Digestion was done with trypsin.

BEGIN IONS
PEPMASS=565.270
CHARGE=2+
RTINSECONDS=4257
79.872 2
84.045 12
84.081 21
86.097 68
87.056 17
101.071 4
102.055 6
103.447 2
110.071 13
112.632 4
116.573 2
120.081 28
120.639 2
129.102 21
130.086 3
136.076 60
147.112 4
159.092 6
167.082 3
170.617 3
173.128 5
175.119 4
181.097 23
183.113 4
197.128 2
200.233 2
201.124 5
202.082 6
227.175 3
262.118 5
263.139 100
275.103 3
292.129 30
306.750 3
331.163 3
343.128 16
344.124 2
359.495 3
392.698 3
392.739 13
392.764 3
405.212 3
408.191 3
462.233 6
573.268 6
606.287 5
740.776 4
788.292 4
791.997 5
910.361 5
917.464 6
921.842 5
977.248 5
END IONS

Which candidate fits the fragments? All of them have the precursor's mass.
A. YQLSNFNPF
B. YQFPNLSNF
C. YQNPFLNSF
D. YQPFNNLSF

A

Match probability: 90%
Peak annotations: y2 263.14, b2 292.13, b3 405.21, b5 606.29, b2-NH3 275.10, int(LS-CO) 173.13, int(LS-H2O) 183.11, int(LS) 201.12, int(SN) 202.08, int(NF) 262.12, int(LSNF) 462.23, imm Q-NH3 84.05, imm L/I 86.10, imm N 87.06, imm Q 101.07, imm F 120.08, imm Y 136.08